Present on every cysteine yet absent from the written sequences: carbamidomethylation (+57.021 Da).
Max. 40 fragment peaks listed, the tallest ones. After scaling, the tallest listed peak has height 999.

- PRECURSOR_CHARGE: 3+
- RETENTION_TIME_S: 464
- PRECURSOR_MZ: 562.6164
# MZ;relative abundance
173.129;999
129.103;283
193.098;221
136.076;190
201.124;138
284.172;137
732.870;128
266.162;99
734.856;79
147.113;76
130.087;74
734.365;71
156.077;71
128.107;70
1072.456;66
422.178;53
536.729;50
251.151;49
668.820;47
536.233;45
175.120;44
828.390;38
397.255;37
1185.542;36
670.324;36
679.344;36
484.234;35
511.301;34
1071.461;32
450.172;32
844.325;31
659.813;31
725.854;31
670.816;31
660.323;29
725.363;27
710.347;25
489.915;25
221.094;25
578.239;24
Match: TVQGSGHQ[Deamidated]EHINIHK
P(correct): 60%
Other contenders: TVQ[Deamidated]GSGHQEHINIHK - 15%; TVQGSGHQEHIN[Deamidated]IHK - 5%
Observed mass: 1684.827 Da
Assignments for the leading candidate: y1-H2O at 129.103, y1-NH3 at 130.087, y1 at 147.113, a2 at 173.129, b2 at 201.124, HI internal at 251.151, y2-H2O at 266.162, y2 at 284.172, y3 at 397.255, y4 at 511.301, y12-H2O^2 at 670.324, y12-NH3^2 at 670.816, y13-H2O^2 at 734.365, y13-NH3^2 at 734.856

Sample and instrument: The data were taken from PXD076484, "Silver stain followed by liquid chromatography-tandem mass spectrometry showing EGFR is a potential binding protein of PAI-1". Species: Homo sapiens. Protease for the digest: trypsin. Peptides were fragmented with HCD and the spectra were recorded on Q Exactive Plus.